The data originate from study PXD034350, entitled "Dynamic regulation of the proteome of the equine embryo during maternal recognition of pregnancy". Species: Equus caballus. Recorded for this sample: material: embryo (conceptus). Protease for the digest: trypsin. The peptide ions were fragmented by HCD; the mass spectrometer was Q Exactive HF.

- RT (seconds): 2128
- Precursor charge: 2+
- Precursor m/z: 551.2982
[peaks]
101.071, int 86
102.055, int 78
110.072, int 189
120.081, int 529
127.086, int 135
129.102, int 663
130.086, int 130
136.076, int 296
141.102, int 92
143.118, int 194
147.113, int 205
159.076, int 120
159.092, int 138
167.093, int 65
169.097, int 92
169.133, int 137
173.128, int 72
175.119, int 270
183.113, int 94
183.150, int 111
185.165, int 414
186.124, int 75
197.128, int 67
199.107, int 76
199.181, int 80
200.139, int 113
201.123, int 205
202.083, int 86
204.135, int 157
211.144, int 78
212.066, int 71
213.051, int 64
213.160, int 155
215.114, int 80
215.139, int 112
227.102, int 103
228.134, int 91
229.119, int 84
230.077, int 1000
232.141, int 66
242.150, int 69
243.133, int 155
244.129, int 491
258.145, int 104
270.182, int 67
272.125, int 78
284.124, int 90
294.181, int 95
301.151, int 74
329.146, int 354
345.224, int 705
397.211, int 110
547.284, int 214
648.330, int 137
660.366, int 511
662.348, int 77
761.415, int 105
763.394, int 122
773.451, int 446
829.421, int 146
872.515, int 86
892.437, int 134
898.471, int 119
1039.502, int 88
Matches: no peptide assigned
Precursor neutral mass: 1100.582 Da